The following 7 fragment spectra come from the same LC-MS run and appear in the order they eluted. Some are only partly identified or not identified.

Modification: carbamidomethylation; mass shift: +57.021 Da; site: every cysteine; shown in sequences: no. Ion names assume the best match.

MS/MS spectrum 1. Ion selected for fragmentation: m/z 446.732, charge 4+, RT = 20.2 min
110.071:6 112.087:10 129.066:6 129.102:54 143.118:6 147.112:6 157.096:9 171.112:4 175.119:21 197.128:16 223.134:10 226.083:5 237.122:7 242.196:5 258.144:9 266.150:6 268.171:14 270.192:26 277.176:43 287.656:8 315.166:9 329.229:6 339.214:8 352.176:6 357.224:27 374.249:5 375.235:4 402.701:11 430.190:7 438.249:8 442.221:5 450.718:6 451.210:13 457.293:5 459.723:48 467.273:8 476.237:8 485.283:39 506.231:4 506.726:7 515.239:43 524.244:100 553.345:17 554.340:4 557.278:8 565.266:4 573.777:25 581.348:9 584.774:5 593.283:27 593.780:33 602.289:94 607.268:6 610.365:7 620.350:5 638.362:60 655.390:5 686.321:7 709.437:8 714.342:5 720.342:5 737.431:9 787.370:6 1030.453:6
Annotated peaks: none
Peptide call: none found

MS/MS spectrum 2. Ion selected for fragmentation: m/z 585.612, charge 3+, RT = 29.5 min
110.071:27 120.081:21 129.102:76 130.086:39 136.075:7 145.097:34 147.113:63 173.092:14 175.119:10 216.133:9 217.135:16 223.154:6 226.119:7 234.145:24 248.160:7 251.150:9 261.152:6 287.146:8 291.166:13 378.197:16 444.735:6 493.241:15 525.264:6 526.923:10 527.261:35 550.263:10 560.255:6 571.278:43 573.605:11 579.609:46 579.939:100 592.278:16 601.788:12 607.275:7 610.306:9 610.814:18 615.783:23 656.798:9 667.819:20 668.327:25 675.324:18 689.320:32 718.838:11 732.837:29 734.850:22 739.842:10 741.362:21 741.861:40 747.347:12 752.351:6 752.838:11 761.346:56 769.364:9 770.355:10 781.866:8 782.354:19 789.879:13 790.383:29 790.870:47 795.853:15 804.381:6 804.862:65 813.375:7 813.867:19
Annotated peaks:
120.08  immonium F
129.10  y1-H2O
130.09  y1-NH3
147.11  y1
216.13  y2-H2O
234.15  y2
287.15  b2
291.17  y3
378.20  y4
493.24  b9++
525.26  y5
550.26  b10++
579.61  parent-H2O+++
579.94  parent-NH3+++
592.28  y11++
607.28  b11-NH3++
615.78  b11++
656.80  y12++
689.32  b12++
732.84  b13++
734.85  y14++
752.35  y7-H2O
752.84  b14-NH3++
761.35  b14++
770.36  y7
795.85  b15-H2O++
804.38  y15-NH3++
804.86  b15++
Peptide call: (carb)-SRGVEAARDNMFSGSK
Probability: 70%

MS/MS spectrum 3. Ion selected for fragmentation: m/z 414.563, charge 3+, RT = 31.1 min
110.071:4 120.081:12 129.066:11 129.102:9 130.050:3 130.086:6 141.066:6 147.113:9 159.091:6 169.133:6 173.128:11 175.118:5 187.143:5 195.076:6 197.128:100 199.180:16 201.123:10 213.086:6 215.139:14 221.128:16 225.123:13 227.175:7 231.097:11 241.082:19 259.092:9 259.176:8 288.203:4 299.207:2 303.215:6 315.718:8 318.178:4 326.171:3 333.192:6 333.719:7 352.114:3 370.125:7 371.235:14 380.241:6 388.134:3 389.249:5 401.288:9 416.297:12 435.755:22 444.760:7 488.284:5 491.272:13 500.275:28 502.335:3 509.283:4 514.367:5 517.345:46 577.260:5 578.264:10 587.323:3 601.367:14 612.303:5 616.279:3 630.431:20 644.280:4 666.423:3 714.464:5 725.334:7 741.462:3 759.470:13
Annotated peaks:
129.10  y1-H2O
130.09  y1-NH3
147.11  y1
215.14  a2
225.12  b2-H2O
259.18  y4++
303.22  y2
315.72  y5++
352.11  int(EE(-h2o)E-H2O)
370.13  int(EE(-h2o)E)
371.24  y6-H2O++
380.24  y6++
416.30  y3
435.76  y7++
491.27  y8-H2O++
500.28  y8++
517.35  y4
630.43  y5
725.33  b6
741.46  y6-H2O
759.47  y6
Peptide call: ELEE(-h2o)EITLRK
Probability: 50%
Alternative assignments: ELE(-h2o)EEITLRK [35%]; E(-h2o)LEEEITLRK [5%]

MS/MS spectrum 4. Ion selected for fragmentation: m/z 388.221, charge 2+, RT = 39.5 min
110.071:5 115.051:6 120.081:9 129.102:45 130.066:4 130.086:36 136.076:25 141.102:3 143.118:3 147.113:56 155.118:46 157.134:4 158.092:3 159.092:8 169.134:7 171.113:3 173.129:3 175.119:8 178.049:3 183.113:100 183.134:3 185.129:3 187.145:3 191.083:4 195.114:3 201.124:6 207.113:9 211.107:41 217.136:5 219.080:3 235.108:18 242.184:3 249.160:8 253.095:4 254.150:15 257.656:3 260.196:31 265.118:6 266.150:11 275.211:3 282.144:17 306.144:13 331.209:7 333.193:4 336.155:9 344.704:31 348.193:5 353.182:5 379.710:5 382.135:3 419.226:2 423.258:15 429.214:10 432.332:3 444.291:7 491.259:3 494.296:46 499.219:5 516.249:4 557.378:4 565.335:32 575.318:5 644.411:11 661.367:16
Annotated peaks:
129.10  y1-H2O
130.09  y1-NH3
136.08  immonium Y
147.11  y1
157.13  int(IA-CO)
183.11  a2
185.13  int(IA)
207.11  int(AY-CO)
211.11  b2
235.11  int(AY)
242.18  y2-H2O
254.15  a3
260.20  y2
282.14  b3
306.14  int(AAY)
348.19  int(AYI)
353.18  b4
379.71  parent-NH3++
419.23  int(IAAY)
423.26  y3
494.30  y4
516.25  b5
565.34  y5
Peptide call: D(-h2o)IAAYIK
Probability: 90%
Share of listed intensity explained: 64%; Protein's organism: Homo sapiens

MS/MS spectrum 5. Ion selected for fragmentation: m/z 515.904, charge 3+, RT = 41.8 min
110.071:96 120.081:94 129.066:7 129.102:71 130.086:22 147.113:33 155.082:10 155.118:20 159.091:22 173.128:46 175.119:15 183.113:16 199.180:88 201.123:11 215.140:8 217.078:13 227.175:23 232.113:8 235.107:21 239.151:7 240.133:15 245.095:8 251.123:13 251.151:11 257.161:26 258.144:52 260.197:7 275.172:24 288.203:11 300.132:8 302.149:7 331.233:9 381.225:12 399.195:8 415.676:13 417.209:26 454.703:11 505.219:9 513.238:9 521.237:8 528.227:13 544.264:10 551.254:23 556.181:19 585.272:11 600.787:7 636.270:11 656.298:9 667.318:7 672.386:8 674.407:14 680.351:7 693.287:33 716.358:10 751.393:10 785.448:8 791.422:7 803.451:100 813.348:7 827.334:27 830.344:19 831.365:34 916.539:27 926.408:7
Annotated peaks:
110.07  immonium H
120.08  immonium F
129.10  y1-H2O
130.09  y1-NH3
147.11  y1
245.10  b2
257.16  y2-H2O
258.14  y2-NH3
275.17  y2
415.68  y7++
513.24  b10++
521.24  y4
551.25  y10++
585.27  b6-H2O
600.79  y11++
636.27  y5
693.29  y6
716.36  b7
830.34  y7
926.41  y8-NH3
Peptide call: D(-h2o)FTVSALHGDMDQK
Probability: 65%
Alternative assignments: DFT(-h2o)VSALHGDMDQK [25%]

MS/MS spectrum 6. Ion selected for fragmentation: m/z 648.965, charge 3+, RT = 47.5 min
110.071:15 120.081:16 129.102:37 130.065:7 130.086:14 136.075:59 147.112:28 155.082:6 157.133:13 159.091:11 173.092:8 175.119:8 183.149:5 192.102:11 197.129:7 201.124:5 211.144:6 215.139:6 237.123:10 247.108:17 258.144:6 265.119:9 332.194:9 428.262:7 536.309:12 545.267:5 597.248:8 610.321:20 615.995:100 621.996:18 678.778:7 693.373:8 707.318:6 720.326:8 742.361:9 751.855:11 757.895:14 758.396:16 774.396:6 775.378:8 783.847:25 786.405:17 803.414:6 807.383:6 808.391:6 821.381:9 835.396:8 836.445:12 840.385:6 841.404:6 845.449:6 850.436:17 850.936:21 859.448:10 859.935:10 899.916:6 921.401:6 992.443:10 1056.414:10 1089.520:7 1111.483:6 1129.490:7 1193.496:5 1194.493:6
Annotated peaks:
110.07  immonium H
136.08  immonium Y
175.12  y1
237.12  a2
247.11  b2-H2O
265.12  b2
597.25  y11++
678.78  y12++
707.32  y7
783.85  y14++
808.39  y15-CH4SO++
840.39  y15++
1056.41  y10
1129.49  y11-CH4SO
1193.50  y11
1194.49  y11 iso1
Peptide call: YTLPLYHAMM(ox)GGSEMAR picked at isotope +1
Probability: 55%
Alternative assignments: YTLPLYHAM(ox)MGGSEMAR picked at isotope +1 [35%]
Protein's organism: Mus musculus

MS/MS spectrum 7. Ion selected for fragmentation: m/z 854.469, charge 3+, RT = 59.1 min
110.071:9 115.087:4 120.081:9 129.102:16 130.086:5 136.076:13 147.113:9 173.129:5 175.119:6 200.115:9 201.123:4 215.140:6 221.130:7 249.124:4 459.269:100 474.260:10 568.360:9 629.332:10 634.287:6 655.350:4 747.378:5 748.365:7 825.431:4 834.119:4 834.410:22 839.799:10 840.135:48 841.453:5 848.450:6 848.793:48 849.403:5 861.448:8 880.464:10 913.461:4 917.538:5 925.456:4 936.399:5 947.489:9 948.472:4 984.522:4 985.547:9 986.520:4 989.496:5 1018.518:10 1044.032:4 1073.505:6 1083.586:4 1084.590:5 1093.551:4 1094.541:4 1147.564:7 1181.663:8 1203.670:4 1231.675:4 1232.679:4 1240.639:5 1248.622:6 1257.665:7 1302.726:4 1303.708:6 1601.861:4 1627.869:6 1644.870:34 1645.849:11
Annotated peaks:
120.08  immonium F
173.13  int(LS-CO)
175.12  y1
200.12  b1
201.12  int(LS)
215.14  int(TL)
459.27  y8++
629.33  y11++
655.35  b6
848.45  parent-H2O+++
848.79  parent-NH3+++
880.46  b8
917.54  y8
1181.66  y22++
1203.67  b11
1240.64  y11-NH3
1257.67  y11
1627.87  b15-NH3
1644.87  b15
Peptide call: (carb)-RPGTLSPQPLLTPQDPAALSFRR
Probability: 35%

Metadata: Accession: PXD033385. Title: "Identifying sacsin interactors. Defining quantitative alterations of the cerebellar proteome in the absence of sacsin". The study's record names Homo sapiens and Mus musculus. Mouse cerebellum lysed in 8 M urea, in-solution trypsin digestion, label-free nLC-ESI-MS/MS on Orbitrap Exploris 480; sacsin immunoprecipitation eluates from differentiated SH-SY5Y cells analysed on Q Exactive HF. Protein digestion was performed with trypsin. Peptides were fragmented with HCD.